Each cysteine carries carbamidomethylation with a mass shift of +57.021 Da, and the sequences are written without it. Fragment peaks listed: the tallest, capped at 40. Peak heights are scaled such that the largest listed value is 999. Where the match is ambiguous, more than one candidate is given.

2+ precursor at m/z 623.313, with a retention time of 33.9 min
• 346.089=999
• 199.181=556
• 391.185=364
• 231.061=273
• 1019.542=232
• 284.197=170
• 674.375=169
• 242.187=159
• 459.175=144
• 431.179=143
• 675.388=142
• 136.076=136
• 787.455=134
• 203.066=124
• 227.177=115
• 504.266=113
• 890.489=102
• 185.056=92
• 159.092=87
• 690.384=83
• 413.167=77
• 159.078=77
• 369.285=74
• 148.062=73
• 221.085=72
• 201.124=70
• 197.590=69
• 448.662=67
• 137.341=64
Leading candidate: DDDIIGIIKDE
Probability correct: 0.99
Other contenders: none
Mods: none
Elemental formula: C53H88N12O22
Calculated mass: 1244.6136 Da
Cleavages seen: 7 of 10
Peak identities: y1+ = 148.062; int. II-CO = 199.181; a2+ = 203.066; int. II = 227.177; b2+ = 231.061; int. IK = 242.187; int. IIG = 284.197; b3+ = 346.089; y3+ = 391.185; a4+ = 431.179; b4+ = 459.175; y4+ = 504.266; y6+ = 674.375; y7+ = 787.455

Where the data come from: Conditions of this sample: organism: Plasmodium falciparum; strain: NF54; extract: streptavidin pull-down of biotinylated proteins; method: nanoLC-MS/MS Orbitrap Exploris 480 DDA positive mode. The proteins had been digested by trypsin. Method used for fragmentation: HCD.